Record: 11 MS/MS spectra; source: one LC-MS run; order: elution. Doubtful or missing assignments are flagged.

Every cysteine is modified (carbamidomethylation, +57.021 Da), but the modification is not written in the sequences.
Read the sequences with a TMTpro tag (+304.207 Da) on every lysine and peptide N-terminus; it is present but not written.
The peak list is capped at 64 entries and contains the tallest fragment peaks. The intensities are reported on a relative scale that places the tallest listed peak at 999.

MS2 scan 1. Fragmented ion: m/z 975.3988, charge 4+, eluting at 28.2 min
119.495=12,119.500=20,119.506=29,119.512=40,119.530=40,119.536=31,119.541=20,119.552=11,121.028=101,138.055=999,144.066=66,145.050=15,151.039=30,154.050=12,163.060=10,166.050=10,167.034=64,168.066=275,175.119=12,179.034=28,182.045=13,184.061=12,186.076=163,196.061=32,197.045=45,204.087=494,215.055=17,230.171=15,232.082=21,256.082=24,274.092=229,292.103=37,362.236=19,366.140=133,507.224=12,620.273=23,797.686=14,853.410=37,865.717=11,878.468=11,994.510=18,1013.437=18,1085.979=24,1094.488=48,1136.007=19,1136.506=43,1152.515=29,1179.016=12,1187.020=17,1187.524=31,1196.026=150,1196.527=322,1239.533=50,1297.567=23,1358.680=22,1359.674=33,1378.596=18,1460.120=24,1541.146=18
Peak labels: [(138.055, "HexNAc fragment oxonium"), (204.087, "HexNAc oxonium"), (1196.527, "Y1(2+) iso1"), (168.066, "HexNAc-2H2O oxonium"), (274.092, "NeuAc-H2O oxonium"), (186.076, "HexNAc-H2O oxonium"), (1196.026, "Y1(2+)"), (366.140, "HexHexNAc oxonium"), (144.066, "HexNAc fragment oxonium"), (1239.533, "y10"), (1094.488, "Y0(2+)"), (853.410, "y7"), (292.103, "NeuAc oxonium"), (1297.567, "Y2(2+)"), (620.273, "y10(2+)"), (362.236, "b1"), (1378.596, "Y3(2+)"), (1013.437, "y8"), (797.686, "Y1(3+)"), (175.119, "y1"), (507.224, "y8(2+)")]
Peptide call: GPN[Glycan:HexNAc3Hex5NeuAc1]CSEPECPGNCHLR
Certainty: 0.90
Molecular formula: C146[13C]7H245N31[15N]2O78S3 | Calculated monoisotopic mass: 3897.5557 Da | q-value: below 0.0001 | From protein: Tenascin (TNC, P24821) | Protein positions: 182-197 | Precursor neutral mass: 3897.566 Da | Order not fixed by the main ion series: P2-E6, P7-E8, P10-L15

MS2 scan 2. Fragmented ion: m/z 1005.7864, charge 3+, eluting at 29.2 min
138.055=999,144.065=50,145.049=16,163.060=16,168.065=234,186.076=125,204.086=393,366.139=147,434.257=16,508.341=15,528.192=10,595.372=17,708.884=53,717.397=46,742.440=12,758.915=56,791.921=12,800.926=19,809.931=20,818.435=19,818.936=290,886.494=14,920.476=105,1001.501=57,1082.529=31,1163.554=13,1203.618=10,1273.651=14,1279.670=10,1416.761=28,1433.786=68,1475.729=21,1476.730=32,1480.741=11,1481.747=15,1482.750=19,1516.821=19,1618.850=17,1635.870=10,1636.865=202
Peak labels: [(138.055, "HexNAc fragment oxonium"), (204.086, "HexNAc oxonium"), (818.936, "Y1(2+)"), (168.065, "HexNAc-2H2O oxonium"), (1636.865, "Y1"), (366.139, "HexHexNAc oxonium"), (186.076, "HexNAc-H2O oxonium"), (920.476, "Y2(2+)"), (1433.786, "Y0"), (1001.501, "Y3(2+)"), (144.065, "HexNAc fragment oxonium"), (717.397, "Y0(2+)"), (1082.529, "Y4(2+)"), (595.372, "y3"), (434.257, "b1"), (508.341, "y2"), (886.494, "y6"), (1163.554, "Y5(2+)"), (742.440, "y4"), (528.192, "Hex2HexNAc oxonium")]
Peptide call: EN[Glycan:HexNAc3Hex6]GSFSGK
Certainty: 0.90
Molecular formula: C110[13C]14H201N15[15N]4O65 | Calculated monoisotopic mass: 3014.3358 Da | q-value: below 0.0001 | From protein: Target of Nesh-SH3 (ABI3BP, Q7Z7G0) | Protein positions: 870-877 | Precursor neutral mass: 3014.337 Da | Order not fixed by the main ion series: G3-S4, G7-K8

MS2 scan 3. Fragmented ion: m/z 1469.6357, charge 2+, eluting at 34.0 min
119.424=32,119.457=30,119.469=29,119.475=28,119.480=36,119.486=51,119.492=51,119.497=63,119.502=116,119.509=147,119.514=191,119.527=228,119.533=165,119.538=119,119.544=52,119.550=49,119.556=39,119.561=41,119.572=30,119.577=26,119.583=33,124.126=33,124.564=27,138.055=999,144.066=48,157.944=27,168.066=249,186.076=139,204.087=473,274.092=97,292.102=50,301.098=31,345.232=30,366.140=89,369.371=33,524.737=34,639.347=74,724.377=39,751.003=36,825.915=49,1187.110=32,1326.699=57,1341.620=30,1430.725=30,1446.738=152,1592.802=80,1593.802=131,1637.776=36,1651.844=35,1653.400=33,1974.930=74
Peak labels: no assignments
Peptide call: no peptide assigned
Precursor neutral mass: 2937.257 Da

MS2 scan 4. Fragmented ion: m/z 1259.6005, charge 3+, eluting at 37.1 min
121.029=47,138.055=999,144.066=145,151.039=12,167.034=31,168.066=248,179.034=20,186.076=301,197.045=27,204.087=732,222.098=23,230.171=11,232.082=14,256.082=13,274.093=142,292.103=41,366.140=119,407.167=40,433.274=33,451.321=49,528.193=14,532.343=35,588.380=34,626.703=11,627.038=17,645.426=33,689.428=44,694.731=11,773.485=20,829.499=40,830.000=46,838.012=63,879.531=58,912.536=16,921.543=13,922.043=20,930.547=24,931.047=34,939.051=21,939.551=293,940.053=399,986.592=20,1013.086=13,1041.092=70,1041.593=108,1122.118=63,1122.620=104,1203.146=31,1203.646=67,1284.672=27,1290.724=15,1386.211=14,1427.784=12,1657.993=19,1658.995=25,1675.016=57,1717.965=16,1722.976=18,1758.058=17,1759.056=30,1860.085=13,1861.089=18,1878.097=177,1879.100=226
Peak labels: [(138.055, "HexNAc fragment oxonium"), (204.087, "HexNAc oxonium"), (940.053, "Y1(2+) iso1"), (186.076, "HexNAc-H2O oxonium"), (939.551, "Y1(2+)"), (168.066, "HexNAc-2H2O oxonium"), (1879.100, "Y1 iso1"), (1878.097, "Y1"), (144.066, "HexNAc fragment oxonium"), (366.140, "HexHexNAc oxonium"), (1041.593, "Y2(2+) iso1"), (1122.620, "Y3(2+) iso1"), (1041.092, "Y2(2+)"), (1203.646, "Y4(2+) iso1"), (838.012, "Y0(2+)"), (1122.118, "Y3(2+)"), (1675.016, "Y0"), (451.321, "y1"), (689.428, "y3"), (532.343, "b2"), (588.380, "y2"), (645.426, "b3"), (433.274, "b1"), (1203.146, "Y4(2+)"), (773.485, "b4"), (986.592, "b6"), (627.038, "Y1(3+) iso1"), (528.193, "Hex2HexNAc oxonium"), (626.703, "Y1(3+)")]
Peptide call: QVIQNVTHK, glycosylated (about 2102 Da of glycan, composition uncertain)
Certainty: 0.90
Precursor neutral mass: 3775.780 Da

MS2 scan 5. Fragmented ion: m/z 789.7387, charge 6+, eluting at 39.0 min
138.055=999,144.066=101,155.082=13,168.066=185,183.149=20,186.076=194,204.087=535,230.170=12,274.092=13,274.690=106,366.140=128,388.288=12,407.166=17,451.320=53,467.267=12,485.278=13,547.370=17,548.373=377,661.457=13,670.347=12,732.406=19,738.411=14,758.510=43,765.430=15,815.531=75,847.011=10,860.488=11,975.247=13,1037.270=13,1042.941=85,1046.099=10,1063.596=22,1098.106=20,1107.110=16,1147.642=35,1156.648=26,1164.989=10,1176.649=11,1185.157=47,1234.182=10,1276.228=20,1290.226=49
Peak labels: [(138.055, "HexNAc fragment oxonium"), (204.087, "HexNAc oxonium"), (548.373, "y2"), (186.076, "HexNAc-H2O oxonium"), (168.066, "HexNAc-2H2O oxonium"), (366.140, "HexHexNAc oxonium"), (274.690, "y2(2+)"), (144.066, "HexNAc fragment oxonium"), (1042.941, "Y1(3+)"), (815.531, "y5"), (451.320, "y1"), (758.510, "y4"), (155.082, "internal GP"), (661.457, "y3"), (975.247, "Y0(3+)"), (1046.099, "b13-18(2+)"), (847.011, "b9(2+)")]
Peptide call: KLHINHNNLTESVGPLPK plus an N-glycan near 1810 Da; its composition is open
Certainty: 0.90
Precursor neutral mass: 4732.389 Da

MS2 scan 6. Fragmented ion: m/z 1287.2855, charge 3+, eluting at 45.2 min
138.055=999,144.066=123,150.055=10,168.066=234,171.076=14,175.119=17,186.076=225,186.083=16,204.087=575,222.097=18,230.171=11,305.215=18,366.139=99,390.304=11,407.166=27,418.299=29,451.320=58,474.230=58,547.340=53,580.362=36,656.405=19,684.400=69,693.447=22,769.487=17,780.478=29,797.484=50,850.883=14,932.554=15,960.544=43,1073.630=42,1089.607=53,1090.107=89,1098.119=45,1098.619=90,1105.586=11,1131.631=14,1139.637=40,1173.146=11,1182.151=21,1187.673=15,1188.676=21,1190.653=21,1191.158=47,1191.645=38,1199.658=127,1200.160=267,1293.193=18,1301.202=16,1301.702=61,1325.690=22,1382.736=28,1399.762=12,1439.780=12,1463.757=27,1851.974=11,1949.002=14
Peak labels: [(138.055, "HexNAc fragment oxonium"), (204.087, "HexNAc oxonium"), (1200.160, "Y1(2+) iso1"), (168.066, "HexNAc-2H2O oxonium"), (186.076, "HexNAc-H2O oxonium"), (1199.658, "Y1(2+)"), (144.066, "HexNAc fragment oxonium"), (366.139, "HexHexNAc oxonium"), (1098.619, "Y0(2+) iso1"), (684.400, "b3"), (1301.702, "Y2(2+) iso1"), (451.320, "y1"), (547.340, "b2"), (797.484, "b4"), (1098.119, "Y0(2+)"), (960.544, "b5"), (1073.630, "b6"), (580.362, "y2"), (418.299, "b1"), (780.478, "y4"), (693.447, "y3"), (1188.676, "b7 iso1"), (656.405, "a3"), (305.215, "intact tag"), (769.487, "a4"), (1301.202, "Y2(2+)"), (1187.673, "b7"), (932.554, "a5"), (1105.586, "y7-17"), (390.304, "a1")]
Peptide call: LEHLYLNN[Glycan:HexNAc5Hex4]NSIEK isolated at M+1
Certainty: 0.90
Molecular formula: C150[13C]14H266N26[15N]4O74 | Calculated monoisotopic mass: 3857.8325 Da | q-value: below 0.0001 | From protein: Prolargin (PRELP, P51888) | Protein positions: 313-325 | Precursor neutral mass: 3858.835 Da (M+1 peak) | Order not fixed by the main ion series: none

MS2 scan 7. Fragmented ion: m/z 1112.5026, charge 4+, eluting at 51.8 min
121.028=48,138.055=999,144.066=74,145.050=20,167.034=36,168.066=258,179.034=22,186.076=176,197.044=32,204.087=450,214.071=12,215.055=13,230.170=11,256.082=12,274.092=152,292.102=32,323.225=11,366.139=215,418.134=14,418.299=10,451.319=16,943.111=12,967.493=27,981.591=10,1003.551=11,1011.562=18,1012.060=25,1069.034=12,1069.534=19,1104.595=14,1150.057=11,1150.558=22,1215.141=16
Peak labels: no assignments
Peptide call: none found
Precursor neutral mass: 4445.981 Da

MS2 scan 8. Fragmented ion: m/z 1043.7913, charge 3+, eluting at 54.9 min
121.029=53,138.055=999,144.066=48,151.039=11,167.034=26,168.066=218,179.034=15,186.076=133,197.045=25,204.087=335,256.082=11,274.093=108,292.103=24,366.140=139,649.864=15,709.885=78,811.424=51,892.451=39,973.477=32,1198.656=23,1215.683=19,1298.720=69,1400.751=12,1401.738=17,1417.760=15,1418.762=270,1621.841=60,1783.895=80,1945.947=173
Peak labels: no assignments
Peptide call: no reliable match
Precursor neutral mass: 3128.352 Da

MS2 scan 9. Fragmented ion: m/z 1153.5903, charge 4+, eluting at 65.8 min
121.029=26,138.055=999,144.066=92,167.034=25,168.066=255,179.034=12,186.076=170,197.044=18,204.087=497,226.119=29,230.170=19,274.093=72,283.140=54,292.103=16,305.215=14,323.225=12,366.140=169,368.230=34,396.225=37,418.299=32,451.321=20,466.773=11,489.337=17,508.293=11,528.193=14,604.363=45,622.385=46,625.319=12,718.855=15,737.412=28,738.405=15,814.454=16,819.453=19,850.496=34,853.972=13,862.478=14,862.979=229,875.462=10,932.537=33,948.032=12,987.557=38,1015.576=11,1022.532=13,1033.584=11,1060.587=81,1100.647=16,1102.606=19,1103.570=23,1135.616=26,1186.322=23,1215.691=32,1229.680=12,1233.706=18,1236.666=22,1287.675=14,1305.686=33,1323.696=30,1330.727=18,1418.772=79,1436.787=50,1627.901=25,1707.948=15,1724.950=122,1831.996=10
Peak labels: no assignments
Peptide call: no confident match
Precursor neutral mass: 4610.332 Da

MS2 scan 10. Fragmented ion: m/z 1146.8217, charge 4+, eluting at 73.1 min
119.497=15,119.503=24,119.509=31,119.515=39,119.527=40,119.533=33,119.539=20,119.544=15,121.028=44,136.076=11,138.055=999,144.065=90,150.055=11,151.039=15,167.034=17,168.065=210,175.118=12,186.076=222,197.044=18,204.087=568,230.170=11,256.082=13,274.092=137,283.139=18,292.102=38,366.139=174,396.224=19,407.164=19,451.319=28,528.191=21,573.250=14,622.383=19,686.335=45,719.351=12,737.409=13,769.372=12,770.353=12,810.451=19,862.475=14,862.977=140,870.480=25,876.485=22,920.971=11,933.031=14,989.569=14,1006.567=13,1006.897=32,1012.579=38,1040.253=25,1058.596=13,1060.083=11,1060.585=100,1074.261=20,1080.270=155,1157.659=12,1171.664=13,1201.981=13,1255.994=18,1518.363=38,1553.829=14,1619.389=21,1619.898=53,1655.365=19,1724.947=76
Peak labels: [(138.055, "HexNAc fragment oxonium"), (204.087, "HexNAc oxonium"), (186.076, "HexNAc-H2O oxonium"), (168.065, "HexNAc-2H2O oxonium"), (366.139, "HexHexNAc oxonium"), (1080.270, "Y1(3+)"), (274.092, "NeuAc-H2O oxonium"), (144.065, "HexNAc fragment oxonium"), (1619.898, "b9-17"), (1012.579, "Y0(3+)"), (292.102, "NeuAc oxonium"), (1518.363, "Y0(2+)"), (451.319, "y1"), (876.485, "b10(2+)"), (528.191, "Hex2HexNAc oxonium"), (810.451, "b9-17(2+)"), (1255.994, "Y4(3+)"), (933.031, "b11(2+)"), (862.475, "b17(3+)"), (989.569, "b12(2+)"), (1058.596, "y6"), (1201.981, "Y3(3+)"), (1171.664, "y7")]
Peptide call: VDKDLQSLEDILHQVEN[Glycan:HexNAc3Hex4NeuAc1]K
Certainty: 0.90
Molecular formula: C174[13C]21H322N32[15N]6O85 | Calculated monoisotopic mass: 4583.2569 Da | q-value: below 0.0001 | From protein: Fibrinogen gamma chain (FGG, P02679) | Protein positions: 62-79 | Precursor neutral mass: 4583.258 Da | Order not fixed by the main ion series: V1-D10, H13-N17

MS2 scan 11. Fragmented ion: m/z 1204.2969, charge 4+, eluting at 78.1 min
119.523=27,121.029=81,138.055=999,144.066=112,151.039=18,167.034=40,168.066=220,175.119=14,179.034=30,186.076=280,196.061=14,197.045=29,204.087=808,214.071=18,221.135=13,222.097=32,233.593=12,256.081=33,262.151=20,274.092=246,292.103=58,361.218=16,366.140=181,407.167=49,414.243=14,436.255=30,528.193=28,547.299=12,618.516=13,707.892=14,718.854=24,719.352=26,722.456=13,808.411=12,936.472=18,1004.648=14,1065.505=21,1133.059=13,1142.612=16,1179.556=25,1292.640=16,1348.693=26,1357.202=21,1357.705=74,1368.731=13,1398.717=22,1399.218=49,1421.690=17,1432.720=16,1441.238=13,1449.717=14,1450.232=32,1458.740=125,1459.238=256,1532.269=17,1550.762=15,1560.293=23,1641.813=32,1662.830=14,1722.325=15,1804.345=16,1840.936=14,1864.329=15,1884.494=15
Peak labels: [(138.055, "HexNAc fragment oxonium"), (204.087, "HexNAc oxonium"), (186.076, "HexNAc-H2O oxonium"), (1459.238, "Y1(2+) iso1"), (274.092, "NeuAc-H2O oxonium"), (168.066, "HexNAc-2H2O oxonium"), (366.140, "HexHexNAc oxonium"), (1458.740, "Y1(2+)"), (144.066, "HexNAc fragment oxonium"), (292.103, "NeuAc oxonium"), (436.255, "b1"), (528.193, "Hex2HexNAc oxonium"), (1179.556, "y9"), (1560.293, "Y2(2+)"), (1357.202, "Y0(2+)"), (1065.505, "y8"), (262.151, "y2"), (936.472, "y7"), (361.218, "y3"), (1292.640, "y10"), (1722.325, "Y4(2+)"), (1662.830, "y13"), (175.119, "y1"), (547.299, "y4"), (808.411, "y6")]
Peptide call: MLNTSSLLEQLNEQFNWVSR carrying about 2101 Da of N-glycan of unsettled composition
Certainty: 0.90
Precursor neutral mass: 4813.158 Da

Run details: The sample was obtained from Homo sapiens. Sample conditions: material: aortic valve leaflet; extract: guanidine HCl extract, glycopeptide enriched (HILIC-Z); multiplexed groups: control valve, noncalcified and calcified regions of diseased valve, pooled reference. Peptides were generated by digestion with trypsin. Acquired on Orbitrap Ascend with HCD.